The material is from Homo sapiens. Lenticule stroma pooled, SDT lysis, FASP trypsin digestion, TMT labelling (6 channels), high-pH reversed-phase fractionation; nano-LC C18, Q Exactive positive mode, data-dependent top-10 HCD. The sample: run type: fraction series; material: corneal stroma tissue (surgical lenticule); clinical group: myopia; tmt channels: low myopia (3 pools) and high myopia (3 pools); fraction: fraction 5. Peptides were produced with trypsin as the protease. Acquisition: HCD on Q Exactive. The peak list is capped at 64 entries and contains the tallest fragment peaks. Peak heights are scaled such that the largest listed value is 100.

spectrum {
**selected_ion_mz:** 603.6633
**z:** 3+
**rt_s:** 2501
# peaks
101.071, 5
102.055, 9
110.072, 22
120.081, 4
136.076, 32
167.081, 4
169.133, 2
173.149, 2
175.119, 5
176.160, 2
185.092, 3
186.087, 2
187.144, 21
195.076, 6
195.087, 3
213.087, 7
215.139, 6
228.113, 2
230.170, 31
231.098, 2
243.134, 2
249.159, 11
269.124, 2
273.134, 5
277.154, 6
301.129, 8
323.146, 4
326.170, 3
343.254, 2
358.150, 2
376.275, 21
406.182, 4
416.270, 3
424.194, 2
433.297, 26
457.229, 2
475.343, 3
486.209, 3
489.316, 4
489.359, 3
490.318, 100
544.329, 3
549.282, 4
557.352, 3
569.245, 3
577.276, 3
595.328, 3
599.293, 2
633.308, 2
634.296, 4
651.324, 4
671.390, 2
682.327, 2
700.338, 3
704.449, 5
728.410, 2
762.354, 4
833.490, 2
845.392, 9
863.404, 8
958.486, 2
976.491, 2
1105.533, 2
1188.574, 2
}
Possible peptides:
- YLYHGQTLETLGGK[TMT6plex]	0.99
PTMs: a TMT 6/10/11-plex tag on K14 | Monoisotopic mass: 1807.9671 Da | Mass error: +0.5 ppm | Bond coverage: 10 of 13 | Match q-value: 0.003 | Source protein: Transforming growth factor-beta-induced protein ig-h3 (TGFBI, Q15582) | Residues: 448-461 | Protein's organism: Homo sapiens | Measured neutral mass: 1807.968 Da | Order not fixed by the main ion series: Y1-L2, Y3-H4, T10-L11
Peak assignments: 376.275 = y1, 433.297 = y2, 490.318 = y3, 704.449 = y5, 833.490 = y6, 277.154 = b2, 577.276 = b4, 634.296 = b5, 762.354 = b6, 863.404 = b7, 976.491 = b8, 1105.533 = b9, 416.270 = y2-NH3, 845.392 = b7-H2O, 958.486 = b8-H2O, 1188.574 = b10-H2O, 651.324 = b11-H2O^2, 249.159 = a2, 549.282 = a4, 186.087 = int GQ, 187.144 = int TL-CO, 195.087 = int HG, 213.087 = int ET-H2O, 215.139 = int TL, 231.098 = int ET, 243.134 = int LE, 273.134 = int YH-CO, 301.129 = int YH, 323.146 = int HGQ, 358.150 = int YHG, 424.194 = int HGQT, 486.209 = int YHGQ, 101.071 = imm(Q), 102.055 = imm(E), 110.072 = imm(H), 136.076 = imm(Y), 230.170 = cleaved tag